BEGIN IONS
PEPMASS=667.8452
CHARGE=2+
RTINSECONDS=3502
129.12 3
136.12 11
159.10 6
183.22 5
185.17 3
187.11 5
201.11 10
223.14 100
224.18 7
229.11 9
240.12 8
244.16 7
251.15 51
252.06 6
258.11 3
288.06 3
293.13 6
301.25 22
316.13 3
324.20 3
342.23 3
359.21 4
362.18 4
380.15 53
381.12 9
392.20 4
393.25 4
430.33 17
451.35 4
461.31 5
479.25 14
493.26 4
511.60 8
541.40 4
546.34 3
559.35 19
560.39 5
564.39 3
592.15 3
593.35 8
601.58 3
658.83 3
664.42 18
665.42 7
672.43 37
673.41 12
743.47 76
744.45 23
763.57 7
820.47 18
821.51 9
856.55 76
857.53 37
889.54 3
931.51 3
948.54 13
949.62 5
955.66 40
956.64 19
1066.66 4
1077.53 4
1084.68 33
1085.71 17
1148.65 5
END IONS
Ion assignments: 244.16 (y2 +PK); 301.25 (y3 +G); 430.33 (y4 +E); 559.35 (y5 +E); 672.43 (y6 +I); 743.47 (y7 +A); 856.55 (y8 +L); 955.66 (y9 +V); 1084.68 (y10 +E); 251.15 (b2 +SY); 380.15 (b3 +E); 479.25 (b4 +V); 129.12 (y1-H2O); 541.40 (y5-H2O); 1066.66 (y10-H2O); 362.18 (b3-H2O); 461.31 (b4-H2O); 223.14 (a2); 451.35 (a4); 564.39 (a5); 136.12 (Imm-Y); 381.12 (b3 isotope); 560.39 (y5 isotope); 673.41 (y6 isotope); 744.45 (y7 isotope); 857.53 (y8 isotope); 956.64 (y9 isotope); 1085.71 (y10 isotope)
Top candidate: SYEVLAIEEGPK (confidence 0.99)
Modified residues: none
Formula: C60H95N13O21
Precursor error: -0.5 ppm
Intensity explained: 76%
Bond coverage: 9 of 11
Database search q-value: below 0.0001
Source protein: Uncharacterized protein (TGME49_308860, A0A125YYN9)
Protein's organism: Toxoplasma gondii

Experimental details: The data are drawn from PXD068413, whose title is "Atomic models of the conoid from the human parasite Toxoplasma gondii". Organism: Toxoplasma gondii. Digest: trypsin. The peptides were measured on Orbitrap Eclipse. Fragments were measured at unit resolution, so match them within 0.5 m/z.